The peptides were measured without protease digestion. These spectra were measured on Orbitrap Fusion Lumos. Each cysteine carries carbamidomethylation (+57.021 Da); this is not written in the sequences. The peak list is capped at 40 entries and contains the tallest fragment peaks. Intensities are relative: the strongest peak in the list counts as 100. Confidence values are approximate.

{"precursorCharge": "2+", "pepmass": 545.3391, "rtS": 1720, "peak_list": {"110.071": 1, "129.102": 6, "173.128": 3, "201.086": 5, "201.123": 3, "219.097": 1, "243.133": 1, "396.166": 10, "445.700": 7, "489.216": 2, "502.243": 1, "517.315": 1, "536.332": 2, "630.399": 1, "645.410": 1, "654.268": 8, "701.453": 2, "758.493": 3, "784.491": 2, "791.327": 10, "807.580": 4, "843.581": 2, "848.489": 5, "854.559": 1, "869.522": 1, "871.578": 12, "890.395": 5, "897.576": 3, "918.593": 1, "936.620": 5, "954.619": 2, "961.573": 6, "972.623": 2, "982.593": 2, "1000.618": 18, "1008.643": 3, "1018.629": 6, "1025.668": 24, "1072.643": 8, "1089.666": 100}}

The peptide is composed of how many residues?
It has 9 residues.

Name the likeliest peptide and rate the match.
KLM(ox)KKLLEA (0.99)

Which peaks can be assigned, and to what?
1089.666: precursor; 1000.618: b8; 871.578: b7; 961.573: y8; 201.086: y2-H2O; 936.620: b8-CH4SO; 848.489: y7; 807.580: b7-CH4SO; 758.493: b6; 897.576: y8-CH4SO; 536.332: precursor-H2O²⁺; 784.491: y7-CH4SO; 972.623: a8; 843.581: a7; 701.453: y6; 219.097: y2; 854.559: b7-NH3; 645.410: b5; 517.315: b4

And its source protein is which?
Alpha-soluble NSF attachment protein (NAPA, P54920, Homo sapiens), residues 242 to 250.

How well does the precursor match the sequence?
The m/z should be 545.3387 in theory, so the error is +0.8 ppm.

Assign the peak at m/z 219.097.
m/z 219.097: y2, the last 2 residues (EA), charge 1+.

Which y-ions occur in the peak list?
y2, y6, y7 and y8.